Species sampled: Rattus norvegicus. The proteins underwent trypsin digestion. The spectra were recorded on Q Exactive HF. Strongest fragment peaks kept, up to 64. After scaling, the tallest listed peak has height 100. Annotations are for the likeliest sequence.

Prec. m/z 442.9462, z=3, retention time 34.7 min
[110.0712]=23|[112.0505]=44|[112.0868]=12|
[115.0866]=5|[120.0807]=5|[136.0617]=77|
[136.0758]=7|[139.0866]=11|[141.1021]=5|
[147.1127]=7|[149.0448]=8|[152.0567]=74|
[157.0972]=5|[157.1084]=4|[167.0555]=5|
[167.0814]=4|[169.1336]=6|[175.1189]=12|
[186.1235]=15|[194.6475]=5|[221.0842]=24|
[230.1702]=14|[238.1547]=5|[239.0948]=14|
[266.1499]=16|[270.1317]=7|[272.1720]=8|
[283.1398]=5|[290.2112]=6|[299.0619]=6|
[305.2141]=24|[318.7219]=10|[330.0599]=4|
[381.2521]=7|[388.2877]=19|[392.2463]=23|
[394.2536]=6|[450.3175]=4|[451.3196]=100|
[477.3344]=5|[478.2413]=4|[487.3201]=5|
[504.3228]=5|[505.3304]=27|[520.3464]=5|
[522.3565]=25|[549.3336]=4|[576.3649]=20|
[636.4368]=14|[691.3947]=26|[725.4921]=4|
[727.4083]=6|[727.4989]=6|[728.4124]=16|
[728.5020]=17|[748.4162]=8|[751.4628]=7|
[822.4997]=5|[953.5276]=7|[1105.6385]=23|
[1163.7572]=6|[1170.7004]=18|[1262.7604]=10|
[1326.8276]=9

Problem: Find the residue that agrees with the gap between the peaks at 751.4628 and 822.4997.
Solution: With a residue mass of 71.0371, alanine (A) matches the gap of 71.0369.

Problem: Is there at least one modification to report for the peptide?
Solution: Yes. What should be reported: a TMTpro tag on the N-terminus and a TMTpro tag on K8.

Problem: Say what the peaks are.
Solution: [(305.21, "tag ion"), (392.25, "b1+"), (451.32, "y1+"), (477.33, "a2+"), (487.32, "b2-H2O+"), (505.33, "b2+"), (576.36, "b3+"), (751.46, "y5+"), (822.50, "y6+"), (1326.83, "p+")]

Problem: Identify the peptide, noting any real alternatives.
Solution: [TMTpro]-SLAAATGK[TMTpro] [90%]

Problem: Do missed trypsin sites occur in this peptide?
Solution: Count: 0.

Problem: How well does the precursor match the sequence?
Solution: The deviation from the calculated m/z of 442.9461 is +0.3 ppm.

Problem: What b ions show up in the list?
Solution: b1, b2 and b3.

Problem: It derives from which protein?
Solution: Somatostatin (Sst, P60042), residues 38 to 45.